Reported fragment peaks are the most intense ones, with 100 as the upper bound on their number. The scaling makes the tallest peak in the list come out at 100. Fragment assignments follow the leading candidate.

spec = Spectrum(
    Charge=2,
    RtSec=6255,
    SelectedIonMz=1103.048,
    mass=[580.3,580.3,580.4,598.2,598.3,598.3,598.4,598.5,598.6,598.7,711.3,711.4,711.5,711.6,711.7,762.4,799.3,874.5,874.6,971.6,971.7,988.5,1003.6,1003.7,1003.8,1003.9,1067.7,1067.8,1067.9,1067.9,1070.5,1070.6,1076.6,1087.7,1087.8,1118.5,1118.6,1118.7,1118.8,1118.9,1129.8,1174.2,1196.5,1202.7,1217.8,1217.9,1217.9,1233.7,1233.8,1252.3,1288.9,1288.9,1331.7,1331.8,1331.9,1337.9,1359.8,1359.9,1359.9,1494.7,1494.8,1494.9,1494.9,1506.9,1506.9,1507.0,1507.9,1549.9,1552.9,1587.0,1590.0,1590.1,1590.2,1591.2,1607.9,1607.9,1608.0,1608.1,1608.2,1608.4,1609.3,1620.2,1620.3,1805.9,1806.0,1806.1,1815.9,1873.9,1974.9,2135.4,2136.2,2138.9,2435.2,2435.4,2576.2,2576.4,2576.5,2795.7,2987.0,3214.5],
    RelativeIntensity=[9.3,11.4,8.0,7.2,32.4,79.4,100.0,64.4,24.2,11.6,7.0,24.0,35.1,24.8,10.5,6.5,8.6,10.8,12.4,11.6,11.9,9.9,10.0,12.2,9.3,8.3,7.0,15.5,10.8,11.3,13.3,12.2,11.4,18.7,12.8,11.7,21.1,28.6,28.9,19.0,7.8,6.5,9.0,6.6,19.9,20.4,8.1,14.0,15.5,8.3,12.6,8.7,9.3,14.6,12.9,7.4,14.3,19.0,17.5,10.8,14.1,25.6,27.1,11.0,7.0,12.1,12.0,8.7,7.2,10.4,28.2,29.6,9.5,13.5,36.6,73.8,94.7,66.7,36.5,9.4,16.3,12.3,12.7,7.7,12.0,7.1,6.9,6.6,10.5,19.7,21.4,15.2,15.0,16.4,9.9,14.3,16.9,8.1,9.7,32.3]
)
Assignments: y5 598.4, y6 +I 711.5, y7 +Y 874.6, y8 +E 1003.7, y9 +D 1118.8, y10 +V 1217.9, y11 +A 1288.9, y12 +A 1359.9, y13 +M[+15.9949] 1507.0, y14 +L 1620.2, b10 988.5, b11 +V 1087.7, b12 +D 1202.7, b13 +E 1331.8, b14 +Y 1494.9, b15 +I 1608.0, b17 +PT 1806.0, y5-H2O 580.3, b10-NH3 971.7, b11-NH3 1070.6, b15-H2O 1590.0, y13 iso1 1507.9
Candidates, best first:
  TGAINELM[+15.9949]AAVDEYIPTPQR, 99%
PTMs: oxidation on M8
Molecular formula: C95H153N25O33S
Calculated monoisotopic mass: 2204.0783 Da
Share of listed intensity explained: 29%
Bonds covered: 11 of 19
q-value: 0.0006
Specificity: one end was not made by the enzyme

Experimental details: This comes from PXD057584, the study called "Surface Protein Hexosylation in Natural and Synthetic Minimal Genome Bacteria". Species in the dataset: Mycoplasmoides genitalium G37 and Mycoplasma mycoides subsp. capri str. GM12. Stationary-phase cells grown in SP4 with maltose, PBS-washed, osmotically lysed, membranes pelleted at 36,000 x g; Rapigest, reduction/alkylation, trypsin/Lys-C digest, C18 cleanup; nanoLC C18 on Orbitrap Velos Pro, top-18 CID DDA. Experimental condition: strain: JCVI-Syn3A; material: membrane-enriched cell fraction; genotype: synthetic minimal genome; medium: SP4 medium with 3 mg/mL maltose; time: stationary phase; extract: trypsin/Lys-C digest, C18 cleanup. Digestion protease: trypsin. Instrument | LTQ Orbitrap Velos Pro. Fragment tolerance: 0.5 m/z.